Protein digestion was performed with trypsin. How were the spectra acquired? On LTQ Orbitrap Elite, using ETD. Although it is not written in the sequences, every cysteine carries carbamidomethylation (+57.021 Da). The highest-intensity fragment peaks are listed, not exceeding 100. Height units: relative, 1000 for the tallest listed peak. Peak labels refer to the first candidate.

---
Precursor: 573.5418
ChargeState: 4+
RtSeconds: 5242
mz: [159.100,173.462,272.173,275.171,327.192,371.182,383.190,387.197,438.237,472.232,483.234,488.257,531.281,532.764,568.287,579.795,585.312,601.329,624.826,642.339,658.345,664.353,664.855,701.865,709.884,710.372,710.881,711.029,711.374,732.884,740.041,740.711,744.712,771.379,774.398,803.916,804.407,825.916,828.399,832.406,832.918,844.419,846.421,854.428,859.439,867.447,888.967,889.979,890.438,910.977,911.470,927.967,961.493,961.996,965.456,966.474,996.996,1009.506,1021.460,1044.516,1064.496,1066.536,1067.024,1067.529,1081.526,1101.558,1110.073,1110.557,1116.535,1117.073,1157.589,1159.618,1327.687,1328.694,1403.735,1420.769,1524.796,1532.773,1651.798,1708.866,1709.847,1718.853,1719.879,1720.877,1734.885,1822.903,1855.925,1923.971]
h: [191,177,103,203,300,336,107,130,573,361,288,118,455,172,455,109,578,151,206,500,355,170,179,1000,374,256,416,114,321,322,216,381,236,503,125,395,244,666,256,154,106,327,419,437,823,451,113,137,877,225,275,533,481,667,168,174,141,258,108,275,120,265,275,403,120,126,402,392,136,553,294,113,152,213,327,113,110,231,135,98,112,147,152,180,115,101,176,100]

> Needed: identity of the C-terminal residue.
R, that is, arginine.

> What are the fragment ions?
272.173 (y2 +PR); 387.197 (y3 +D); 601.329 (y5 +IT); 844.419 (y8 +GEG); 159.100 (z1 +R); 371.182 (z3 +DP); 472.232 (z4 +T); 585.312 (z5 +I); 642.339 (z6 +G); 771.379 (z7 +E); 828.399 (z8 +G); 965.456 (z9 +H); 483.234 (z9²⁺); 532.764 (z10²⁺ +V); 568.287 (z11²⁺ +A); 624.826 (z12²⁺ +L); 701.865 (z14²⁺ +GP); 859.439 (z17²⁺ +SVE); 927.967 (z18²⁺ +H); 1009.506 (z19²⁺ +Y); 711.029 (z20³⁺ +I); 740.041 (z21³⁺ +S); 275.171 (c3 +GSI); 438.237 (c4 +Y); 890.438 (c8); 1044.516 (c10 +GP); 1157.589 (c11 +L); 1327.687 (c13 +AV); 664.353 (c13²⁺); 732.884 (c14²⁺ +H); 825.916 (c16²⁺ +GE); 854.428 (c17²⁺ +G); 910.977 (c18²⁺ +I); 961.493 (c19²⁺ +T); 1067.529 (c21²⁺ +DP); 1403.735 (z14+H); 1532.773 (z15+H); 1855.925 (z18+H); 664.855 (c13²⁺ 13C); 911.470 (c18²⁺ 13C); 961.996 (c19²⁺ 13C); 1328.694 (c13 13C)

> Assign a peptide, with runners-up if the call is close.
GSIYHSVEGPLAVHGEGITDPR [near certain]

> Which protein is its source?
Bridge-like lipid transfer protein family member 1 (Bltp1, A2AAE1), residues 1431 to 1452.

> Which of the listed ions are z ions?
z1, z3, z4, z5, z6, z7, z8, z9, z10, z11, z12, z14, z17, z18, z19, z20 and z21.